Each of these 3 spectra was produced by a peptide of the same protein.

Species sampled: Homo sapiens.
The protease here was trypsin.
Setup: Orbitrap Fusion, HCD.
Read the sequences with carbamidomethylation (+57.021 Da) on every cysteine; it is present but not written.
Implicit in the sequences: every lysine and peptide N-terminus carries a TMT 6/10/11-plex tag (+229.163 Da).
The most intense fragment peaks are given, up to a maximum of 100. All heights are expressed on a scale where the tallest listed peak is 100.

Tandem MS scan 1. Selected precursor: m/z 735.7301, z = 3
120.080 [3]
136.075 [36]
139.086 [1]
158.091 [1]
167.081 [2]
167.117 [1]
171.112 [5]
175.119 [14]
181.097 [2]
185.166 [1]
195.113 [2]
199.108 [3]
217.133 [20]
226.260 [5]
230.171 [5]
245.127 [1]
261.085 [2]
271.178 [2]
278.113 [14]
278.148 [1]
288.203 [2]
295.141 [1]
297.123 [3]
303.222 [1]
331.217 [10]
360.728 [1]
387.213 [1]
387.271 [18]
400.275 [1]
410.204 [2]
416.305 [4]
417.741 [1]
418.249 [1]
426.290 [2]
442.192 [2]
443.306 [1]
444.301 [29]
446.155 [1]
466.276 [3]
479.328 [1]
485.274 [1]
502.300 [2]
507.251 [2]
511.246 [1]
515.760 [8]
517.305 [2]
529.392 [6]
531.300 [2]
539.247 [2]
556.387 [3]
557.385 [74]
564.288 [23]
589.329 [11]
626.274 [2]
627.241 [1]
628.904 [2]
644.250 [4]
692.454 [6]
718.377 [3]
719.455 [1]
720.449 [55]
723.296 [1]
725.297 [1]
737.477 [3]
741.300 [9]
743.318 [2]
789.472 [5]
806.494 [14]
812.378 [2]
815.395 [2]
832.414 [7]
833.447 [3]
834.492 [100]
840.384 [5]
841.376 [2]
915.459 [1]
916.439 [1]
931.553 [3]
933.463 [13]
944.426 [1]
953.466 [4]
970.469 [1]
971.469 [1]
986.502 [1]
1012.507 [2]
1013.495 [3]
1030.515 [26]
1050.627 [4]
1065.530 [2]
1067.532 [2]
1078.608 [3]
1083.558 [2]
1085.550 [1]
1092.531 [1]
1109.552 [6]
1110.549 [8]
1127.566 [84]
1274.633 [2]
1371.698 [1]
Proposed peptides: {"TLLYNPFPPTNESDVIR": "99%"}
Peak assignments: b5 (834.492), y10 (1127.566), b3 (557.385), b4 (720.449), imm Y (136.075), b2 (444.301), y9 (1030.515), y10^2 (564.288), internal-PF-28 (217.133), y3 (387.271), y1 (175.119), internal-YN (278.113), a5 (806.494), y8 (933.463), y5 (589.329), b1 (331.217), y9^2 (515.760), y10-17 (1110.549), y7 (832.414), a3 (529.392), y10-18 (1109.552), a4 (692.454), internal-PT-28 (171.112), intact tag (230.171), internal-PTNESD (644.250), a2 (416.305), y6 (718.377), imm F (120.080), internal-PT (199.108), b7 (1078.608), y9-17 (1013.495), y2 (288.203), internal-PPTNE (539.247), y4 (502.300), internal-PTNE (442.192), internal-PPTN (410.204), b2-18 (426.290), y9-18 (1012.507), y7-17 (815.395), y2-17 (271.178), y9-17^2 (507.251), internal-PPTNES (626.274), y11 (1274.633), internal-PT-18 (181.097), internal-PP (195.113), y8-17 (916.439), y12 (1371.698), a1 (303.222), y4-17 (485.274), y1-17 (158.091), y8-18 (915.459), internal-PP-28 (167.117), internal-PF (245.127)

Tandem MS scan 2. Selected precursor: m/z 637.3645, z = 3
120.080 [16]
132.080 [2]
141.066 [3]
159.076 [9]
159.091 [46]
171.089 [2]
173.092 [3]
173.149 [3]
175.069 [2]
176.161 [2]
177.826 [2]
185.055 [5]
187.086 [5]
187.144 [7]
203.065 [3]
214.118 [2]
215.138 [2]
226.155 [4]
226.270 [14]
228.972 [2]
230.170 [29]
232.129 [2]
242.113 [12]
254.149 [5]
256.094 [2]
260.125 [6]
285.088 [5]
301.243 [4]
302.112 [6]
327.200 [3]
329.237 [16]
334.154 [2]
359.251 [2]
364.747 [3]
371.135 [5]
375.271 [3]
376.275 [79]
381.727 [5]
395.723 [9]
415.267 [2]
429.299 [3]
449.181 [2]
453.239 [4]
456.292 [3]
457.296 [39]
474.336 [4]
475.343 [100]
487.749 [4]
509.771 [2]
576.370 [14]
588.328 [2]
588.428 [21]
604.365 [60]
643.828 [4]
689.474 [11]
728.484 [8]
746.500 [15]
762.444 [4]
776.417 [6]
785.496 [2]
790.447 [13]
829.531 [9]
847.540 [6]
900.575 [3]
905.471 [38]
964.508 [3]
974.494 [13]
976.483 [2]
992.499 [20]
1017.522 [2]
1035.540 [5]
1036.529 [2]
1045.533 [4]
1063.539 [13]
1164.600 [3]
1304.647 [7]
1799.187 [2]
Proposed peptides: {"VQFWDSATGTLVK": "99%"}
Peak assignments: y2 (475.343), y1 (376.275), b3 (604.365), imm W (159.091), b2 (457.296), b5 (905.471), intact tag (230.170), y3 (588.428), b6 (992.499), b1 (329.237), imm F (120.080), y5 (746.500), a3 (576.370), b4 (790.447), b7 (1063.539), b6-18 (974.494), internal-SAT-18 (242.113), y4 (689.474), y6-18 (829.531), internal-SA (159.076), y5-18 (728.484), internal-TL-28 (187.144), b10-18 (1304.647), internal-SAT (260.125), internal-WD (302.112), y6 (847.540), a7 (1035.540), internal-DS-18 (185.055), a4 (762.444), a1 (301.243), b7-18 (1045.533), internal-DS (203.065), internal-SA-18 (141.066), a2 (429.299), y5-18^2 (364.747), y7-18 (900.575), internal-AT (173.092), a6 (964.508), internal-FWD (449.181), internal-FW (334.154), y6-18^2 (415.267), internal-TL (215.138), y1-17 (359.251), internal-DS-28 (175.069)

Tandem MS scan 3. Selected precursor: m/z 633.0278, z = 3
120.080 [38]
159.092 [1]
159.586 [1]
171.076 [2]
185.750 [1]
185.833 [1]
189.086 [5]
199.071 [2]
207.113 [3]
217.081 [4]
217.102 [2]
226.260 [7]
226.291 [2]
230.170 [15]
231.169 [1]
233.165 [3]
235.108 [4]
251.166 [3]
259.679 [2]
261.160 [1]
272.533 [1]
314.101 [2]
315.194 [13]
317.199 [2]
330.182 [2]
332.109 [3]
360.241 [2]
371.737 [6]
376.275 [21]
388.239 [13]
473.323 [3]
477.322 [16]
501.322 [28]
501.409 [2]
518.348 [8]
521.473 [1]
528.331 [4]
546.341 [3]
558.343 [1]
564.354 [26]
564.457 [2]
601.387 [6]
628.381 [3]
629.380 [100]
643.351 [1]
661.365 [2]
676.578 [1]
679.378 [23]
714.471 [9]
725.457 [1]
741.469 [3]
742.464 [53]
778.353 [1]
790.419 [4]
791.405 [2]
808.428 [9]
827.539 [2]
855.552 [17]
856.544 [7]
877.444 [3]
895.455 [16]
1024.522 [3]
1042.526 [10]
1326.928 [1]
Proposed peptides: {"SALQILFSEDSTK": "99%"}
Peak assignments: b4 (629.380), b5 (742.464), imm F (120.080), b3 (501.322), y3 (564.354), y4 (679.378), y1 (376.275), b6 (855.552), y6 (895.455), y2 (477.322), intact tag (230.170), b2 (388.239), y7 (1042.526), y5 (808.428), a5 (714.471), a4 (601.387), internal-ST (189.086), internal-SE (217.081), y5-18 (790.419), internal-FS (235.108), internal-FS-28 (207.113), y6-18 (877.444), y3-18 (546.341), internal-SED (332.109), a3 (473.323), internal-LF-28 (233.165), b1 (317.199), y4-18 (661.365), internal-SE-18 (199.071), internal-ST-18 (171.076), a2 (360.241), internal-LF (261.160)

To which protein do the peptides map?
U3 small nucleolar RNA-associated protein 4 homolog (UTP4, Q969X6).

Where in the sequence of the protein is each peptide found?
VQFWDSATGTLVK (218-230), SALQILFSEDSTK (439-451), TLLYNPFPPTNESDVIR (618-634).

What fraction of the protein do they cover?
43 of its 686 residues (6%).